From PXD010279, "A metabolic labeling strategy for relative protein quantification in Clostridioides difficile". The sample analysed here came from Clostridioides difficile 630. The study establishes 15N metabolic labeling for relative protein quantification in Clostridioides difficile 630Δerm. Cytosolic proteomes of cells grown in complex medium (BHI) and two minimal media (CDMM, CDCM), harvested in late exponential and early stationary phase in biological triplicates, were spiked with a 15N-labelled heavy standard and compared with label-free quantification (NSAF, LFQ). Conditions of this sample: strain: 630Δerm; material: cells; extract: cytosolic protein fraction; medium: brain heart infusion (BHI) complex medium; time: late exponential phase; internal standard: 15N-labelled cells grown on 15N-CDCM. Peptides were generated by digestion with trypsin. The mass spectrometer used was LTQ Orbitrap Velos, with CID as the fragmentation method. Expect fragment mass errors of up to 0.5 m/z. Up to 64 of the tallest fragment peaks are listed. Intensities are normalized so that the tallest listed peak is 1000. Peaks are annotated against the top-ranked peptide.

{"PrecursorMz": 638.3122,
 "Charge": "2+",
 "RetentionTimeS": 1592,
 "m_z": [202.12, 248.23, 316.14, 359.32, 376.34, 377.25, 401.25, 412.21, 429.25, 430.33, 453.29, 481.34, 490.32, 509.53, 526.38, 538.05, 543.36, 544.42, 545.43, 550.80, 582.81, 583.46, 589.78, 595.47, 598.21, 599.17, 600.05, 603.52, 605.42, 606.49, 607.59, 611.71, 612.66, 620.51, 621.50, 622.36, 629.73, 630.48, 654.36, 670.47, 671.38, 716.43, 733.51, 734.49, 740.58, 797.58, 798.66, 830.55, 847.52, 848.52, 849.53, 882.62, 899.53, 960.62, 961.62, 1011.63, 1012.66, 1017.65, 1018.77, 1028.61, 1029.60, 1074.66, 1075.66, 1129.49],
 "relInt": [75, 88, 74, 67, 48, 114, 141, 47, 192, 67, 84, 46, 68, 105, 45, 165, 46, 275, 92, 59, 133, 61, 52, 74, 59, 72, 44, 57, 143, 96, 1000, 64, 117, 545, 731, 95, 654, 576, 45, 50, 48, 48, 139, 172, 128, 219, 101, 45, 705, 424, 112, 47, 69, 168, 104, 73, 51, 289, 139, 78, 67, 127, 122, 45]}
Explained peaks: 248.23 is y2, 377.25 is y3, 490.32 is y4, 605.42 is y5, 733.51 is y6, 847.52 is y7, 960.62 is y8, 1074.66 is y9, 538.05 is y9++, 202.12 is b2, 316.14 is b3, 429.25 is b4, 543.36 is b5, 671.38 is b6, 899.53 is b8, 1028.61 is b9, 1129.49 is b10, 359.32 is y3-H2O, 716.43 is y6-NH3, 830.55 is y7-NH3, 412.21 is b4-NH3, 526.38 is b5-NH3, 654.36 is b6-NH3, 882.62 is b8-NH3, 1011.63 is b9-NH3, 401.25 is a4, 629.73 is prec-H2O++, 430.33 is b4 isotope, 848.52 is y7 isotope, 961.62 is y8 isotope, 1012.66 is b9-NH3 isotope
Candidate: SNNINQDLETK
Chance of being right: 99%
Modifications: none | Elemental formula: C51H86N16O22 | Theoretical neutral mass: 1274.6103 Da | Mass error: -0.3 ppm | Matched intensity: 42% | Species: Clostridioides difficile | Measured neutral mass: 1274.610 Da